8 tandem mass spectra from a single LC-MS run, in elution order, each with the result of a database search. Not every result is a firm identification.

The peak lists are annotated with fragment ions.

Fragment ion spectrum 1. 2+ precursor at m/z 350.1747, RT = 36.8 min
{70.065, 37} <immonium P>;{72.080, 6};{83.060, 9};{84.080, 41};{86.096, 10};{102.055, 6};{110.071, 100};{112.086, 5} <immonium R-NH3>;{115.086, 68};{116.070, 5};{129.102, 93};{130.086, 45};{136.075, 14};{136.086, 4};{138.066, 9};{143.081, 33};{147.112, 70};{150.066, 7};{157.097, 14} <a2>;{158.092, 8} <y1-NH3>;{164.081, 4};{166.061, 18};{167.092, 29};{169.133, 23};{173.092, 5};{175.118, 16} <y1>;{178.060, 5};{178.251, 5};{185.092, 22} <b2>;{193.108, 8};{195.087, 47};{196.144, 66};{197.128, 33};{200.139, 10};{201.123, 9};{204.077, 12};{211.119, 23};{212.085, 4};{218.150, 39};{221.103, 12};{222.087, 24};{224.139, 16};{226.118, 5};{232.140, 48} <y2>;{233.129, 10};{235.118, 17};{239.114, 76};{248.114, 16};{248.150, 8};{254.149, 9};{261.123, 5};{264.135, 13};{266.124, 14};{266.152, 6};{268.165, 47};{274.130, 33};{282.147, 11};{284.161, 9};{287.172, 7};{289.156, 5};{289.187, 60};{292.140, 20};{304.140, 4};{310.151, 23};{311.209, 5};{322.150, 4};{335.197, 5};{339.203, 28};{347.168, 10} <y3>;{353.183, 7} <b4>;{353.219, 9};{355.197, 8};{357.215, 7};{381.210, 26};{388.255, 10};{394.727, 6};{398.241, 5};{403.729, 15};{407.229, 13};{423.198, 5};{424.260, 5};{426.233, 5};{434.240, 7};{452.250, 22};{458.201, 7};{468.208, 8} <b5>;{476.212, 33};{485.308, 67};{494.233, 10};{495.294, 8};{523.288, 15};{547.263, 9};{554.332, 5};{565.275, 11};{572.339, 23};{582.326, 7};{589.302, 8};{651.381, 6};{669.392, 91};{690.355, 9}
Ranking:
- SPAPDGR: probable, 85%
- anything else: outside chance, 15%
Elemental formula: C28H46N10O11
Bond coverage: 4 of 6

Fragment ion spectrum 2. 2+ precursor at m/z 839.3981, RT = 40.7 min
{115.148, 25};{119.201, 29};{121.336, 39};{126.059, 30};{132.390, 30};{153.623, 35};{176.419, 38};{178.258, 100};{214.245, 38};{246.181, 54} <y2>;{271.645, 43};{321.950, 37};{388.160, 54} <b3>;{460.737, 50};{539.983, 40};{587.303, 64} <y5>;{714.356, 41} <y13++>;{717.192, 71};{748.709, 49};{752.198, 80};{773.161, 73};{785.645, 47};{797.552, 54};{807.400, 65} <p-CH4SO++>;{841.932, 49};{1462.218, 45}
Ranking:
- SYHAASQM(+15.99)AKPEDVK: probable, 90%
Elemental formula: C71H112N20O25S
Bond coverage: 4 of 14

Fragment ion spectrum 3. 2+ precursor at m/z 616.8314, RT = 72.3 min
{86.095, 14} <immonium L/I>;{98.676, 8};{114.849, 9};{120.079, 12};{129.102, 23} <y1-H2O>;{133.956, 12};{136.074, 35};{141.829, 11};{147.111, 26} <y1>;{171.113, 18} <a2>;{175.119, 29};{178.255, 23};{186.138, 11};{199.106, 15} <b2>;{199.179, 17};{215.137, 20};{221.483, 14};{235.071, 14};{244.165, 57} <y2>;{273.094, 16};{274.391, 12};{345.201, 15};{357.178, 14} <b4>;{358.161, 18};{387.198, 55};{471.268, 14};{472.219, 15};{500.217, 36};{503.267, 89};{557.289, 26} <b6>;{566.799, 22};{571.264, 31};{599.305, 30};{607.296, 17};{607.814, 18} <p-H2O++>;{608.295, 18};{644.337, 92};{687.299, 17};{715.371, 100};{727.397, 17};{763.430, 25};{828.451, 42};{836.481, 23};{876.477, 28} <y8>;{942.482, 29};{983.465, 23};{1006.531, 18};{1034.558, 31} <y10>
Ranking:
- TPSALSM(+15.99)VSVPK: probable, 90%
Elemental formula: C53H93N13O18S
Bond coverage: 5 of 11

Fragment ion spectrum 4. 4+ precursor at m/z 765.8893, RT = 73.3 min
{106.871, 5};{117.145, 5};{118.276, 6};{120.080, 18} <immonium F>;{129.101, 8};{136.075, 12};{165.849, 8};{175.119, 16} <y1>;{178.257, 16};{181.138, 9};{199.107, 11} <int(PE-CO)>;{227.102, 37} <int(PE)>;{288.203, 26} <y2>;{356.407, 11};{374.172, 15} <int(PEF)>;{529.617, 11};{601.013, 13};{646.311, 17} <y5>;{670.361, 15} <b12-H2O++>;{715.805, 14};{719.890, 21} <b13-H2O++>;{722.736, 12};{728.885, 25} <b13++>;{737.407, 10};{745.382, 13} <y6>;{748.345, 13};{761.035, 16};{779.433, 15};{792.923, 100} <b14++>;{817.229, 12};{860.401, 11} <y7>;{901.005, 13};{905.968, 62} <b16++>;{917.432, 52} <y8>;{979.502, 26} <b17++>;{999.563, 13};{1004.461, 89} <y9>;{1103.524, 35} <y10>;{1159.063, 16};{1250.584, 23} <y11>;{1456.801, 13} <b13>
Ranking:
- KIFHQHGIHSATVQPEFVSGDVNEDIR: probable, 90%
Elemental formula: C135H206N40O42
Bond coverage: 11 of 26

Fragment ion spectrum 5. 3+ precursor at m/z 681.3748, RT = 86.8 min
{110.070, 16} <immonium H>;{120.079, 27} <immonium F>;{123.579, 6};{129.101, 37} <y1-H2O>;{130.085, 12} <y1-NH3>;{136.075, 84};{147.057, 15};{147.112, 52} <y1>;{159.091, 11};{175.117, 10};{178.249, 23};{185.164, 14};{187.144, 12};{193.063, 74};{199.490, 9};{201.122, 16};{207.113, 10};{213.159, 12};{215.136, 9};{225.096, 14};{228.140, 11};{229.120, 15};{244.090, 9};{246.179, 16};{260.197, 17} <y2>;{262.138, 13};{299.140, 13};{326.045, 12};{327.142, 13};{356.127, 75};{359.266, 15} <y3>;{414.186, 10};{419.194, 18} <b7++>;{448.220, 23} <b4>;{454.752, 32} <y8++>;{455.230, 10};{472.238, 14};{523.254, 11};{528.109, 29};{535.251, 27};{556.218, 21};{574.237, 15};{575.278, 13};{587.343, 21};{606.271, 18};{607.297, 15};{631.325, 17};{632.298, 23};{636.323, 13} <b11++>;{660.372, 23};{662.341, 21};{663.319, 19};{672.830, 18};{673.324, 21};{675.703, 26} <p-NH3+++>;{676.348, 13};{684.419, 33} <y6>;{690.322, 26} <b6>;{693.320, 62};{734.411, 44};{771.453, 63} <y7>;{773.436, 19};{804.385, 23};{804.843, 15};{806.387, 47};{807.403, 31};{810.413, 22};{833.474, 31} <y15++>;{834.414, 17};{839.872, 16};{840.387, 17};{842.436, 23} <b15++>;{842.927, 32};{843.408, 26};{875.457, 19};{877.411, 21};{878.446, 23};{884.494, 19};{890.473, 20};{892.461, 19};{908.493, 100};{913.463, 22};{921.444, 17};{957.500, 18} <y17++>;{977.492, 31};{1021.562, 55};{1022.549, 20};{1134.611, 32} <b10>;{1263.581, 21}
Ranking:
- KM(+15.99)TAQNFAIIHSPIDVLK: secure, 99%
Elemental formula: C92H152N24O26S
Bond coverage: 11 of 17

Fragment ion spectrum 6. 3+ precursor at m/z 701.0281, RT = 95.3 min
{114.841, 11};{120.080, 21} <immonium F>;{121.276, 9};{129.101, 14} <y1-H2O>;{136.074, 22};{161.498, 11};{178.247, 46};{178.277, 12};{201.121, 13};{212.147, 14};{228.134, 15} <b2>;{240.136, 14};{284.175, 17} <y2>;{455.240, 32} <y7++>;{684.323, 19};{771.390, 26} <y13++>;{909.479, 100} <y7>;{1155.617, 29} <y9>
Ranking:
- INGQFGTVEFVPIHFMHK: probable, 90%
Elemental formula: C99H145N25O24S
Bond coverage: 5 of 17

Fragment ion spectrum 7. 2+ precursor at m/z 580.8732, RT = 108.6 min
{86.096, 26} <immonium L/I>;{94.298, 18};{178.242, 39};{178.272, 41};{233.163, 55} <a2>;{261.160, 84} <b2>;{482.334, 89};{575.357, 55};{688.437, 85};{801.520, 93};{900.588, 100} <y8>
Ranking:
- LFKLSLQLAK: uncertain, 60%
- anything else: uncertain, 40%

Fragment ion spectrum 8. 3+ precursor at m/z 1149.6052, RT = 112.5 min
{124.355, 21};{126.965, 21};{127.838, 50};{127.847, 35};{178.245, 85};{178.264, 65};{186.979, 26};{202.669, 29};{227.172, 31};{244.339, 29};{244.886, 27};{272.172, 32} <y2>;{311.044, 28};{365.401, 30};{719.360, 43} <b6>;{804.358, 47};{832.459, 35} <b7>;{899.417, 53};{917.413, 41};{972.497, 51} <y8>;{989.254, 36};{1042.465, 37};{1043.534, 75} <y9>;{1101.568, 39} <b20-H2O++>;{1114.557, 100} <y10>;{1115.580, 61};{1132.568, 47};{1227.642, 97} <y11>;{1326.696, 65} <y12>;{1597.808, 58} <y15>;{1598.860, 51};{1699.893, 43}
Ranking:
- FTNKDIIC[+71.0371]QIISSTITGDVVLAAAYSHELPR: probable, 90%

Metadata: Sample conditions: organism: Saccharomyces cerevisiae. The enzyme used for digestion was trypsin. Note that fragmentation was by HCD.